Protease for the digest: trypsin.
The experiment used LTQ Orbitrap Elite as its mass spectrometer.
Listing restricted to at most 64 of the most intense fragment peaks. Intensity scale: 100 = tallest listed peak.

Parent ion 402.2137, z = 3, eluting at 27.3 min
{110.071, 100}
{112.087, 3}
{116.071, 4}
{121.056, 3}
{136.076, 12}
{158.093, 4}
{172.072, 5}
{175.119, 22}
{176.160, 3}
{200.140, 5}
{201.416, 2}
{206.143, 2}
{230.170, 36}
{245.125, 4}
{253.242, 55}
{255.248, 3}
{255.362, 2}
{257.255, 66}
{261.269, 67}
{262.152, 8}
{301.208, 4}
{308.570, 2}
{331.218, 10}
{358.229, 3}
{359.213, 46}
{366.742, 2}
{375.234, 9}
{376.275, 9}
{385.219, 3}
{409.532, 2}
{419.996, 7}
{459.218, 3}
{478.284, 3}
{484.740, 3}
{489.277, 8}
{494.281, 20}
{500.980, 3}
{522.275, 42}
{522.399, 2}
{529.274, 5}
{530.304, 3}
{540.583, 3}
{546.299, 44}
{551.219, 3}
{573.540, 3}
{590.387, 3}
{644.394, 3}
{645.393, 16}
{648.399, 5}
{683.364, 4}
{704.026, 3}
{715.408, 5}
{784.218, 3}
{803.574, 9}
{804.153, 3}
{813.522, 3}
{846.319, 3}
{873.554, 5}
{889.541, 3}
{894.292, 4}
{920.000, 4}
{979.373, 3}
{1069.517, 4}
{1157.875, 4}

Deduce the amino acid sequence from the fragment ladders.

The precursor is at m/z 402.2137, its charge is 3+, and its neutral mass is 1203.619 Da.

y ladder, starting at 19.018 for water plus a proton, read from the C-terminus:
y1 175.119: +156.101 = R
y2 262.152: +87.033 = S
y3 375.234: +113.082 = L/I
y4 489.277: +114.043 = N
y5 546.299: +57.022 = G
y6 683.364: +137.065 = H
Interval from the last y ion to the full peptide (MH+): 521.26 = possibly E + Y, after taking off the terminal +229.16 (order not shown)

The b-ion series, read from the N-terminus, with a start of 1.007 (one proton):
b1 359.213: +358.206 = E with the terminal +229.16
b2 522.275: +163.062 = Y

With a calculated mass of 1203.620 Da, [TMT6plex]-EYHGNISR is the matched peptide. Note that the steps do not separate L from I.

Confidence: very strong
Assigned peaks: 110.071 is imm H, 359.213 is b1+, 546.299 is y5+, 522.275 is b2+, 230.170 is intact tag, 175.119 is y1+, 494.281 is a2+, 136.076 is imm Y, 331.218 is a1+, 375.234 is y3+, 489.277 is y4+, 262.152 is y2+, 529.274 is y5-NH3+, 172.072 is GN internal, 245.125 is y2-NH3+, 683.364 is y6+, 158.093 is y1-NH3+, 112.087 is imm R-NH3